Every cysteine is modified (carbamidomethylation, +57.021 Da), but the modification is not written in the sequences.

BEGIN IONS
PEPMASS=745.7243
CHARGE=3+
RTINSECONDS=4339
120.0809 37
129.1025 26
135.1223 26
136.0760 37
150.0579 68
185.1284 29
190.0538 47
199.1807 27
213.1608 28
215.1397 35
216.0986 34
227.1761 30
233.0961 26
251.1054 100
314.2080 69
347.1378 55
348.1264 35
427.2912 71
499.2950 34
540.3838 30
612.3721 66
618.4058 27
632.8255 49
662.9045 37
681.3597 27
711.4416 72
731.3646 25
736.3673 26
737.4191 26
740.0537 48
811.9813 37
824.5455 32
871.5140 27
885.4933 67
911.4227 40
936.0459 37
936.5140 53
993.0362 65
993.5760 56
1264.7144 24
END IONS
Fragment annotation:
m/z 150.0579: y1 +M
m/z 251.1054: y2 +T
m/z 911.4227: y9
m/z 499.2950: b5
m/z 612.3721: b6 +I
m/z 711.4416: b7 +V
m/z 824.5455: b8 +L
m/z 662.9045: b12++
m/z 811.9813: b16++
m/z 885.4933: b17++ +F
m/z 936.0459: b18++ +T
m/z 993.0362: b19++ +N
m/z 233.0961: y2-H2O
m/z 347.1378: y3-H2O
m/z 348.1264: y3-NH3
m/z 740.0537: p-NH3+++
m/z 213.1608: internal-VI
m/z 215.1397: internal-LT
m/z 216.0986: internal-TN
m/z 314.2080: internal-VLT
m/z 427.2912: internal-IVLT
m/z 120.0809: imm F
Peptide call: KGDVVIVLTGWRPGSGFTNTM (confident)
Modifications: none
Calculated mass: 2234.1518 Da
Intensity explained: 65%
Bonds covered: 10 of 20
Taxon: Homo sapiens
Observed mass: 2234.151 Da
Termini: one end was not made by the enzyme

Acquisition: Source species: Homo sapiens. SILAC-labelled (Arg10/Lys6 vs light) human kidney cells treated with 1 mM MG132 for 16 h; urea lysis, Lys-C/trypsin digestion, anti-K-ε-GG ubiquitin remnant enrichment, nanoLC-MS/MS on Orbitrap Elite. The sample: material: kidney cells; treatment: proteasome inhibitor MG132; dose: 1 mM; time: 16 hours; medium: SILAC DMEM with 10% dialyzed fetal bovine serum; extract: K-ε-GG ubiquitin remnant peptide enrichment; method: SILAC (heavy Arg10/Lys6 vs light), Orbitrap Elite; silac mix: ASB11 overexpression (heavy) vs empty vector (light). The protease here was trypsin. Frag. method: HCD.